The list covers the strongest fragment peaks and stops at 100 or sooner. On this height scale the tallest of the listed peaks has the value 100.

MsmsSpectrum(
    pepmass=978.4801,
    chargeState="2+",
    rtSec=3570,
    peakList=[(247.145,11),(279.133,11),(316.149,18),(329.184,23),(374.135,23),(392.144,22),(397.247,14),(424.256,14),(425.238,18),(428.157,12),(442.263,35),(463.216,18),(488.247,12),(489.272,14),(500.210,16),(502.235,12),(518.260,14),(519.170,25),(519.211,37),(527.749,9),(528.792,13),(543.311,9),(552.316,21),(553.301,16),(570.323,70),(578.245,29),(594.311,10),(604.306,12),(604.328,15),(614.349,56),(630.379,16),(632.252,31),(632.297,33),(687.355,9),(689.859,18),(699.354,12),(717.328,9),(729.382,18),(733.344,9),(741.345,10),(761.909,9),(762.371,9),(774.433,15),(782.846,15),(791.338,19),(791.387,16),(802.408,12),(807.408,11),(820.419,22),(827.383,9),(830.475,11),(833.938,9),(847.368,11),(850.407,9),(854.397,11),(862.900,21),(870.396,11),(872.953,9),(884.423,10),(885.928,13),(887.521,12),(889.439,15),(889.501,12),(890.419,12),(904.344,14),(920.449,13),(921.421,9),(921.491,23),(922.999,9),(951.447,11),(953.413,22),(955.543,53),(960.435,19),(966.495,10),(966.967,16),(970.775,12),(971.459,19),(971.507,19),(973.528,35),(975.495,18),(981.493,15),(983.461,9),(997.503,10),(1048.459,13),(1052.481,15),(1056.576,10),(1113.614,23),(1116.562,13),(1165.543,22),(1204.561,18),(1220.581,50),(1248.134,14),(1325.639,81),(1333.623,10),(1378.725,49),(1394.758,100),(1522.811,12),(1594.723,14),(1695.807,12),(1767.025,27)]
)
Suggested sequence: SVEFDPSGSYLGIAASDIK 0.65
Measured neutral mass: 1954.946 Da
Fragment ions: 604.328 = y6+, 774.433 = y8+, 887.521 = y9+, 1378.725 = y14+, 689.859 = y14++, 316.149 = b3+, 463.216 = b4+, 578.245 = b5+

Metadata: Species sampled: Arabidopsis thaliana. Sample conditions: extract: IgG bead affinity purification, in-gel tryptic digest. Proteolysis was carried out with trypsin. Instrument = maXis.